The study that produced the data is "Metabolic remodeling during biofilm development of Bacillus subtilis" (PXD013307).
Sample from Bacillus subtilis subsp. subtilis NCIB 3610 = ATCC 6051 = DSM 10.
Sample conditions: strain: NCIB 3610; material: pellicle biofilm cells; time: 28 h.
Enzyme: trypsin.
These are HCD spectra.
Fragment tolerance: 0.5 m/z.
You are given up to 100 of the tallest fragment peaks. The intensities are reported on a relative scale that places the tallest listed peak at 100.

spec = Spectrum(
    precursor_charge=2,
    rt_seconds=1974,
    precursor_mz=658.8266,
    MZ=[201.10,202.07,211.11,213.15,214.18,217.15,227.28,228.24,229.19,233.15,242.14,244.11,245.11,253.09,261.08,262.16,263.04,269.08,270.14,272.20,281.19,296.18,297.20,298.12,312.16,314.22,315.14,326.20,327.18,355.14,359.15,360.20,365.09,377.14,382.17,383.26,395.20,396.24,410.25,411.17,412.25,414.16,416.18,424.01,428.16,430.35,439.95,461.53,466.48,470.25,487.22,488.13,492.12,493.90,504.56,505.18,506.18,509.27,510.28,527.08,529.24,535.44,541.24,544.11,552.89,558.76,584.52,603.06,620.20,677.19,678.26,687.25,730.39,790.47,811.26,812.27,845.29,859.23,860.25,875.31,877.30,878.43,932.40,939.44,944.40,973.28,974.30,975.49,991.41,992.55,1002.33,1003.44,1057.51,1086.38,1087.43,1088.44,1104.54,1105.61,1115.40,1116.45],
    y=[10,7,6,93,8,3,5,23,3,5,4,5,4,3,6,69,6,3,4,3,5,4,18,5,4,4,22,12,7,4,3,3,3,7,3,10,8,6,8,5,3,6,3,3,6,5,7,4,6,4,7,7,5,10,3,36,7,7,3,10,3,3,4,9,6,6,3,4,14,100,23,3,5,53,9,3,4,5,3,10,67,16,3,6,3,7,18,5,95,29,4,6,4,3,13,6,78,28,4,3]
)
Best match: SLLQGMEM[+15.9949]VHR
Assignment confidence: low
Close rivals: SLLQGM[+15.9949]EMVHR (low)
Protein: Protein GrpE (grpE, P15874) | Protein's organism: Bacillus subtilis | Measured neutral mass: 1315.639 Da
Explained peaks (best match): 201.10 b2+, 296.18 b3-H2O+, 297.20 b3-NH3+, 312.16 y2+, 314.22 b3+, 541.24 y4-NH3+, 687.25 y5+, 875.31 y7+, 1003.44 y8+